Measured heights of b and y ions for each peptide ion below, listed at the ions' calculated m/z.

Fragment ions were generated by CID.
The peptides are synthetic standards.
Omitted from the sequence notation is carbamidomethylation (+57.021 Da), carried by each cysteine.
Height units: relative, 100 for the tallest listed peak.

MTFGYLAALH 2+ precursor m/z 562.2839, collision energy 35
pic 233.095 intensité 20.0 <b2>
pic 269.161 intensité 3.0 <y2>
pic 340.198 intensité 16.0 <y3>
pic 380.164 intensité 3.0 <b3>
pic 411.235 intensité 27.0 <y4>
pic 437.185 intensité 8.0 <b4>
pic 446.240 intensité 28.0 <y8^2>
pic 496.764 intensité 6.0 <y9^2>
pic 524.319 intensité 42.0 <y5>
pic 600.249 intensité 10.0 <b5>
pic 687.382 intensité 24.0 <y6>
pic 713.333 intensité 10.0 <b6>
pic 744.404 intensité 47.0 <y7>
pic 784.370 intensité 11.0 <b7>
pic 855.407 intensité 3.0 <b8>
pic 891.472 intensité 100.0 <y8>
pic 968.491 intensité 3.0 <b9>
pic 992.520 intensité 14.0 <y9>

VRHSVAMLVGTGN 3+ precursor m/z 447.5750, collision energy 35
pic 133.061 intensité 12.5 <y1>
pic 190.082 intensité 16.7 <y2>
pic 290.172 intensité 12.5 <b5^2>
pic 291.130 intensité 8.3 <y3>
pic 325.690 intensité 6.2 <b6^2>
pic 348.151 intensité 22.9 <y4>
pic 391.211 intensité 16.7 <b7^2>
pic 447.753 intensité 4.2 <b8^2>
pic 497.287 intensité 66.7 <b9^2>
pic 525.797 intensité 25.0 <b10^2>
pic 576.321 intensité 87.5 <b11^2>
pic 579.336 intensité 4.2 <b5>
pic 604.832 intensité 100.0 <b12^2>
pic 691.344 intensité 16.7 <y7>
pic 781.414 intensité 2.1 <b7>

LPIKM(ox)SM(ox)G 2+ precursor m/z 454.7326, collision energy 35
pic 211.144 intensité 6.0 <b2>
pic 223.075 intensité 1.0 <y2>
pic 324.228 intensité 3.0 <b3>
pic 349.664 intensité 4.0 <y6^2>
pic 398.191 intensité 100.0 <y7^2>
pic 417.217 intensité 9.0 <b7^2>
pic 585.237 intensité 11.0 <y5>
pic 686.391 intensité 1.0 <b6>
pic 698.321 intensité 16.0 <y6>
pic 795.374 intensité 7.0 <y7>

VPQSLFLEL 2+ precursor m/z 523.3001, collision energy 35
pic 197.128 intensité 6.0 <b2>
pic 261.145 intensité 22.0 <y2>
pic 325.187 intensité 2.0 <b3>
pic 374.229 intensité 30.0 <y3>
pic 412.219 intensité 55.0 <b4>
pic 672.372 intensité 47.0 <b6>
pic 721.413 intensité 3.0 <y6>
pic 785.456 intensité 42.0 <b7>
pic 914.498 intensité 100.0 <b8>

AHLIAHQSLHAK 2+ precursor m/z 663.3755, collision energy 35
pic 209.103 intensité 40.0 <b2>
pic 218.150 intensité 5.0 <y2>
pic 322.187 intensité 85.0 <b3>
pic 355.209 intensité 13.0 <y3>
pic 410.725 intensité 1.0 <y7^2>
pic 429.733 intensité 1.0 <b8^2>
pic 435.271 intensité 30.0 <b4>
pic 446.243 intensité 3.0 <y8^2>
pic 468.293 intensité 9.0 <y4>
pic 486.275 intensité 2.0 <b9^2>
pic 502.785 intensité 3.0 <y9^2>
pic 506.309 intensité 36.0 <b5>
pic 555.325 intensité 82.0 <y5>
pic 559.327 intensité 53.0 <y10^2>
pic 590.323 intensité 57.0 <b11^2>
pic 627.857 intensité 24.0 <y11^2>
pic 643.367 intensité 24.0 <b6>
pic 683.383 intensité 23.0 <y6>
pic 771.426 intensité 19.0 <b7>
pic 820.442 intensité 78.0 <y7>
pic 858.458 intensité 12.0 <b8>
pic 891.480 intensité 100.0 <y8>
pic 971.542 intensité 28.0 <b9>
pic 1004.564 intensité 81.0 <y9>
pic 1108.601 intensité 17.0 <b10>
pic 1117.648 intensité 52.0 <y10>
pic 1179.638 intensité 6.0 <b11>

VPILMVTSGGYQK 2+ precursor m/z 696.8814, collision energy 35
pic 197.128 intensité 2.0 <b2>
pic 275.171 intensité 3.0 <y2>
pic 310.213 intensité 12.0 <b3>
pic 423.297 intensité 25.0 <b4>
pic 438.235 intensité 6.0 <y3>
pic 485.737 intensité 1.0 <y9^2>
pic 495.256 intensité 12.0 <y4>
pic 542.279 intensité 1.0 <y10^2>
pic 552.278 intensité 40.0 <y5>
pic 554.337 intensité 49.0 <b5>
pic 598.821 intensité 2.0 <y11^2>
pic 639.310 intensité 52.0 <y6>
pic 647.347 intensité 86.0 <y12^2>
pic 653.405 intensité 43.0 <b6>
pic 740.357 intensité 94.0 <y7>
pic 754.453 intensité 12.0 <b7>
pic 839.426 intensité 94.0 <y8>
pic 841.485 intensité 5.0 <b8>
pic 898.507 intensité 4.0 <b9>
pic 955.528 intensité 8.0 <b10>
pic 970.466 intensité 100.0 <y9>
pic 1083.550 intensité 69.0 <y10>
pic 1118.591 intensité 6.0 <b11>
pic 1196.634 intensité 28.0 <y11>
pic 1246.650 intensité 15.0 <b12>
pic 1293.687 intensité 5.0 <y12>

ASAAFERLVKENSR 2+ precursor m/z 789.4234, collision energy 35
pic 262.151 intensité 24.2 <y2>
pic 301.151 intensité 4.5 <b4>
pic 376.194 intensité 63.6 <y3>
pic 423.727 intensité 3.0 <b8^2>
pic 448.219 intensité 7.6 <b5>
pic 501.296 intensité 100.0 <y8^2>
pic 505.237 intensité 24.2 <y4>
pic 537.309 intensité 3.0 <b10^2>
pic 565.817 intensité 4.5 <y9^2>
pic 577.262 intensité 1.5 <b6>
pic 601.830 intensité 3.0 <b11^2>
pic 633.331 intensité 39.4 <y5>
pic 639.352 intensité 10.6 <y10^2>
pic 658.852 intensité 15.1 <b12^2>
pic 674.870 intensité 47.0 <y11^2>
pic 702.367 intensité 12.1 <b13^2>
pic 710.389 intensité 27.3 <y12^2>
pic 732.400 intensité 50.0 <y6>
pic 733.363 intensité 51.5 <b7>
pic 753.905 intensité 15.1 <y13^2>
pic 845.484 intensité 75.8 <y7>
pic 846.447 intensité 47.0 <b8>
pic 945.515 intensité 74.2 <b9>
pic 1001.585 intensité 3.0 <y8>
pic 1073.610 intensité 62.1 <b10>
pic 1130.628 intensité 3.0 <y9>
pic 1202.653 intensité 69.7 <b11>
pic 1316.696 intensité 12.1 <b12>
pic 1403.728 intensité 21.2 <b13>

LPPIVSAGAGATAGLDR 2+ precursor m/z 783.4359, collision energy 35
pic 290.146 intensité 1.0 <y2>
pic 308.197 intensité 8.0 <b3>
pic 403.230 intensité 2.0 <y3>
pic 421.281 intensité 9.0 <b4>
pic 460.251 intensité 10.0 <y4>
pic 520.349 intensité 31.0 <b5>
pic 531.289 intensité 10.0 <y5>
pic 607.381 intensité 9.0 <b6>
pic 632.336 intensité 16.0 <y6>
pic 678.419 intensité 66.0 <b7>
pic 703.373 intensité 11.0 <y7>
pic 726.894 intensité 100.0 <y16^2>
pic 735.440 intensité 10.0 <b8>
pic 760.395 intensité 48.0 <y8>
pic 806.477 intensité 23.0 <b9>
pic 831.432 intensité 18.0 <y9>
pic 863.499 intensité 8.0 <b10>
pic 888.453 intensité 74.0 <y10>
pic 934.536 intensité 12.0 <b11>
pic 959.490 intensité 27.0 <y11>
pic 1035.583 intensité 5.0 <b12>
pic 1046.522 intensité 76.0 <y12>
pic 1106.620 intensité 6.0 <b13>
pic 1145.591 intensité 32.0 <y13>
pic 1163.642 intensité 2.0 <b14>
pic 1258.675 intensité 4.0 <y14>
pic 1276.726 intensité 4.0 <b15>
pic 1355.728 intensité 67.0 <y15>
pic 1391.753 intensité 5.0 <b16>

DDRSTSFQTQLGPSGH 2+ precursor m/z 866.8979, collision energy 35
pic 300.130 intensité 3.4 <y3>
pic 387.162 intensité 3.4 <b3>
pic 397.183 intensité 25.3 <y4>
pic 398.701 intensité 4.6 <y8^2>
pic 454.204 intensité 50.6 <y5>
pic 469.204 intensité 2.3 <b8^2>
pic 474.194 intensité 3.4 <b4>
pic 519.728 intensité 2.3 <b9^2>
pic 536.265 intensité 2.3 <y10^2>
pic 567.289 intensité 31.0 <y6>
pic 575.242 intensité 5.7 <b5>
pic 579.781 intensité 3.4 <y11^2>
pic 630.304 intensité 1.1 <y12^2>
pic 640.299 intensité 3.4 <b11^2>
pic 662.274 intensité 11.5 <b6>
pic 668.810 intensité 3.4 <b12^2>
pic 695.347 intensité 12.6 <y7>
pic 717.336 intensité 6.9 <b13^2>
pic 751.871 intensité 51.7 <y14^2>
pic 789.363 intensité 14.9 <b15^2>
pic 796.395 intensité 40.2 <y8>
pic 809.342 intensité 100.0 <b7>
pic 924.453 intensité 8.0 <y9>
pic 937.401 intensité 32.2 <b8>
pic 1038.449 intensité 19.5 <b9>
pic 1071.522 intensité 10.3 <y10>
pic 1158.554 intensité 9.2 <y11>
pic 1166.507 intensité 42.5 <b10>
pic 1259.601 intensité 5.7 <y12>
pic 1279.591 intensité 82.8 <b11>
pic 1336.613 intensité 37.9 <b12>
pic 1346.634 intensité 5.7 <y13>
pic 1502.735 intensité 2.3 <y14>
pic 1520.698 intensité 12.6 <b14>
pic 1577.719 intensité 25.3 <b15>

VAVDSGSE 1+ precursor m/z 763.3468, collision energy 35
pic 235.092 intensité 6.0 <y2>
pic 270.181 intensité 1.0 <b3>
pic 292.114 intensité 5.0 <y3>
pic 379.146 intensité 20.0 <y4>
pic 385.208 intensité 43.0 <b4>
pic 472.240 intensité 31.0 <b5>
pic 494.173 intensité 72.0 <y5>
pic 529.262 intensité 60.0 <b6>
pic 593.241 intensité 86.0 <y6>
pic 616.294 intensité 100.0 <b7>
pic 664.278 intensité 8.0 <y7>

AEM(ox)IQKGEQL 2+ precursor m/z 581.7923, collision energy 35
pic 201.087 intensité 2.0 <b2>
pic 260.160 intensité 11.0 <y2>
pic 348.122 intensité 14.0 <b3>
pic 389.203 intensité 3.0 <y3>
pic 446.225 intensité 5.0 <y4>
pic 452.216 intensité 10.0 <b8^2>
pic 461.206 intensité 25.0 <b4>
pic 481.752 intensité 22.0 <y8^2>
pic 516.245 intensité 100.0 <b9^2>
pic 546.274 intensité 1.0 <y9^2>
pic 574.320 intensité 15.0 <y5>
pic 589.265 intensité 8.0 <b5>
pic 702.378 intensité 13.0 <y6>
pic 717.360 intensité 8.0 <b6>
pic 774.381 intensité 4.0 <b7>
pic 815.462 intensité 11.0 <y7>
pic 903.424 intensité 36.0 <b8>
pic 962.498 intensité 6.0 <y8>
pic 1031.483 intensité 3.0 <b9>

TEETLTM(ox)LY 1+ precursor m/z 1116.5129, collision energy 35
pic 360.140 intensité 2.9 <b3>
pic 442.201 intensité 5.7 <y3>
pic 461.188 intensité 2.9 <b4>
pic 543.248 intensité 17.1 <y4>
pic 574.272 intensité 10.0 <b5>
pic 656.332 intensité 8.6 <y5>
pic 675.320 intensité 17.1 <b6>
pic 757.380 intensité 8.6 <y6>
pic 822.355 intensité 32.9 <b7>
pic 886.423 intensité 5.7 <y7>
pic 935.439 intensité 100.0 <b8>